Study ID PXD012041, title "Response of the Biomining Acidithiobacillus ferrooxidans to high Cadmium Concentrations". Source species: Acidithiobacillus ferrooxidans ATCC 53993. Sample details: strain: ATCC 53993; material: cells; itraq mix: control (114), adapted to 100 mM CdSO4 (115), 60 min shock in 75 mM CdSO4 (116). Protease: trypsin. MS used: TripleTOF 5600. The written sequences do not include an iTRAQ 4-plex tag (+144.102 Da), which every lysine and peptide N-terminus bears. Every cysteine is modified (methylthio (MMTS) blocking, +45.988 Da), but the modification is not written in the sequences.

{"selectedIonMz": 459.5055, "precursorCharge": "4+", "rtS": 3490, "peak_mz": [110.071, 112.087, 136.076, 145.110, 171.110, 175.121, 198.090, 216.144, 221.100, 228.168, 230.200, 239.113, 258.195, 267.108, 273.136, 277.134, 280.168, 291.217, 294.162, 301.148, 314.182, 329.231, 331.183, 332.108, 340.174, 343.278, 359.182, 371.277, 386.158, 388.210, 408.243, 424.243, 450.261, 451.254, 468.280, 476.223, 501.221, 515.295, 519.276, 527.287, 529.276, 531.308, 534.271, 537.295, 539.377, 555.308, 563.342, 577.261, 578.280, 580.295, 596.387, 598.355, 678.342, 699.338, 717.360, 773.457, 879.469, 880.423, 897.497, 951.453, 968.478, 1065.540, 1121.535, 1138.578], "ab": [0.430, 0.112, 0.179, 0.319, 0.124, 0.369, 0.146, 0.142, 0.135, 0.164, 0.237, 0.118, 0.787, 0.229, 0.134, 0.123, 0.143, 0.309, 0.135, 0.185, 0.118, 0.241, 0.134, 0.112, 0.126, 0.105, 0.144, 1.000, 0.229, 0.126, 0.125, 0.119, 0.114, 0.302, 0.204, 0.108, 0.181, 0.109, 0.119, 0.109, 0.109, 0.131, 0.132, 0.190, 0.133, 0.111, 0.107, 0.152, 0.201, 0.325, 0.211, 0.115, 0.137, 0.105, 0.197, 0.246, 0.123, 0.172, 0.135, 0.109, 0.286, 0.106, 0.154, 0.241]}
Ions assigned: imm(H) 110.07, imm(R-NH3) 112.09, imm(Y) 136.08, intact tag 145.11, y1+ 175.12, a1+ 230.20, internal HE-CO 239.11, b1+ 258.20, internal HE 267.11, a2+ 343.28, y5-NH3++ 359.18, b2+ 371.28, y3-NH3+ 451.25, y3+ 468.28, y7-NH3++ 476.22, b4+ 539.38, y4-NH3+ 580.30, b5+ 596.39, y5-NH3+ 717.36, y6-NH3+ 880.42, y7-NH3+ 951.45, y7+ 968.48, y9+ 1138.58
Peptide call: LIPAGTGLAYHEHRR [0.99]
Modifications: only the fixed ones; Chemical formula: C79[13C]3H131N26[15N]O21; Theoretical neutral mass: 1834.0084 Da; Precursor mass error: -8.4 ppm; Backbone bonds with an ion: 8 of 14; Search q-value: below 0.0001; Measured neutral mass: 1833.993 Da